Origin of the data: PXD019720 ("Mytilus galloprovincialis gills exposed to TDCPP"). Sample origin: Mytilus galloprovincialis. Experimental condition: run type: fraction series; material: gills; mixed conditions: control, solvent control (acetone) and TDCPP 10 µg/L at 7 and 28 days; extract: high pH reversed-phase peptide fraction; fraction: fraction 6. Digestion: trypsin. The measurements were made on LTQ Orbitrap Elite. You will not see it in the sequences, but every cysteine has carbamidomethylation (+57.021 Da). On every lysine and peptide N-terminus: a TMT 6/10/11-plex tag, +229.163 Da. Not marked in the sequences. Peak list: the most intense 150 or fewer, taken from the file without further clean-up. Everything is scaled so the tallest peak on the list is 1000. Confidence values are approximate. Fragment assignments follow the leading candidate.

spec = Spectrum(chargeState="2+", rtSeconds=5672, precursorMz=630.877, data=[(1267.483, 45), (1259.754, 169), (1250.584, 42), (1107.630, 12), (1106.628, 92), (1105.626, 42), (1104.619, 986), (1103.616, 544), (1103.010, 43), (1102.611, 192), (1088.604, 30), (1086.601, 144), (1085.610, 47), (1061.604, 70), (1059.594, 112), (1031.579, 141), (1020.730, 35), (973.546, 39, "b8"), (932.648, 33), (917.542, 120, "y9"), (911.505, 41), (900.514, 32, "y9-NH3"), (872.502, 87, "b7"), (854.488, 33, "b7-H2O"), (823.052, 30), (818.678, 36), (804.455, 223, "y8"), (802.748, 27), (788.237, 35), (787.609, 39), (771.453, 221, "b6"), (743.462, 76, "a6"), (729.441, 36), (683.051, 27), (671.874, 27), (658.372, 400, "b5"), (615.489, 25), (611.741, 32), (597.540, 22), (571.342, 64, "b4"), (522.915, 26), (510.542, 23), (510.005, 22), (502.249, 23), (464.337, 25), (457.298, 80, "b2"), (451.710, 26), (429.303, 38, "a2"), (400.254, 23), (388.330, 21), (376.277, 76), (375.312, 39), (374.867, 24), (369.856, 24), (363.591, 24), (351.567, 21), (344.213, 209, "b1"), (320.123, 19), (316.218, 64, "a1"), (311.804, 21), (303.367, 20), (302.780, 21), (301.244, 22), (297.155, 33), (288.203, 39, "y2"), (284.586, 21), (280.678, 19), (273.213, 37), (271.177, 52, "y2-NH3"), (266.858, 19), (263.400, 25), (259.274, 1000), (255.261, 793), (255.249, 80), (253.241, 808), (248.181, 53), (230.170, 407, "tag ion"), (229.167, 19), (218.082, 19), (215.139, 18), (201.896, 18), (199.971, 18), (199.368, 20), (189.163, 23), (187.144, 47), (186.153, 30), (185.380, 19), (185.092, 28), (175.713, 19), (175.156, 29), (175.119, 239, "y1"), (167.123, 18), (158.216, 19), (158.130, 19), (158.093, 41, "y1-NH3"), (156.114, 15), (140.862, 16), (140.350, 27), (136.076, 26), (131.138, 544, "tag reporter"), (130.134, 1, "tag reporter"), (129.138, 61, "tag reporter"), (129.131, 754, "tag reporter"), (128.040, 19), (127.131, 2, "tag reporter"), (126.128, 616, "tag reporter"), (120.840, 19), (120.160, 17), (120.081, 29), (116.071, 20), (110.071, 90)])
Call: NIGGSITTIR (confident)
Theoretical neutral mass: 1259.7400 Da
Bonds covered: 8 of 9
Protein match: Hemicentin (MGAL_10B039176, A0A8B6HCL2)
Residues whose order the peaks leave open: none